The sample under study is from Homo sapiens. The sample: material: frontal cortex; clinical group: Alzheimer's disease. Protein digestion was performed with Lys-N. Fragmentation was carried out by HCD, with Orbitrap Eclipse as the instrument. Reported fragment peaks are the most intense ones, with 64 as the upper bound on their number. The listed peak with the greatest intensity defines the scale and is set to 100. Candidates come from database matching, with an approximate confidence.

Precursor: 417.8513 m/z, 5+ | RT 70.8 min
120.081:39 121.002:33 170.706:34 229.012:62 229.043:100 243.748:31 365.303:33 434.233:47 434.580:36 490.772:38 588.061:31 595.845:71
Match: KALIEVLQPLIAEHQARR
Probability correct: 0.60
Also possible: none found
Neutral mass: 2084.220 Da
What each peak is:
* 434.233 = y7++
* 490.772 = y8++ +I
* 595.845 = y10++ +PL